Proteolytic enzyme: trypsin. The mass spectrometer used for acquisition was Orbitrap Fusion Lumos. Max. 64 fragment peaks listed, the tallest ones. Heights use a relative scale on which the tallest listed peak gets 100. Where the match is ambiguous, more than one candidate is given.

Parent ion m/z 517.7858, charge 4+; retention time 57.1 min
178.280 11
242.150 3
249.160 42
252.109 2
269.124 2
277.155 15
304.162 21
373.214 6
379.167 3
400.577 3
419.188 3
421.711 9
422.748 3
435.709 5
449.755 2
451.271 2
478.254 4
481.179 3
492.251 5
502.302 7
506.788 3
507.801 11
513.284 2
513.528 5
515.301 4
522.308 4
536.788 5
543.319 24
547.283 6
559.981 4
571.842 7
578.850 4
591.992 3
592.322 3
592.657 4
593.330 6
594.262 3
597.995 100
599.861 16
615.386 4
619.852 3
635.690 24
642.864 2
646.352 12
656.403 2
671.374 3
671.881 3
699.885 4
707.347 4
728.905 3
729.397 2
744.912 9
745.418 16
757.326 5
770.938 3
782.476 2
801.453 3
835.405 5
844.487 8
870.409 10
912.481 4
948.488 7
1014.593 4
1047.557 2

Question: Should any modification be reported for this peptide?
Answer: No, none.

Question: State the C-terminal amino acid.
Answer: Arginine, written R.

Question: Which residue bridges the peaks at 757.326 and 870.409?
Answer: The spacing of 113.083 matches leucine or isoleucine (L/I), whose residue mass is 113.084.

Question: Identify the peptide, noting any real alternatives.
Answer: YLGGHNDLLAGLVVVKDER
Reliability: 0.99

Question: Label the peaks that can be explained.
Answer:
- internal-LAG, 242.150
- a2, 249.160
- internal-HN, 252.109
- b2, 277.155
- y2, 304.162
- y6(2+), 373.214
- b7(2+), 379.167
- y3, 419.188
- y7(2+), 422.748
- b8(2+), 435.709
- b9(2+), 492.251
- y9(2+), 507.801
- p-H2O(4+), 513.284
- p-NH3(4+), 513.528
- y10(2+), 543.319
- y4, 547.283
- y15(3+), 559.981
- y17(3+), 597.995
- y11(2+), 599.861
- y18(3+), 635.690
- y5, 646.352
- y12(2+), 656.403
- y6, 745.418
- b7, 757.326
- y14(2+), 770.938
- y7, 844.487
- b8, 870.409
- y9, 1014.593

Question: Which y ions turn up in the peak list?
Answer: y2, y3, y4, y5, y6, y7, y9, y10, y11, y12, y14, y15, y17 and y18.

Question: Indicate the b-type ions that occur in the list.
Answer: b2, b7, b8 and b9.

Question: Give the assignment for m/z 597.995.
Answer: Peak m/z 597.995 -> y17(3+): the last 17 residues (GGHNDLLAGLVVVKDER), charge 3+.

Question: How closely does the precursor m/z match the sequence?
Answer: The calculated m/z equals 517.7851; accordingly, the error equals +1.4 ppm.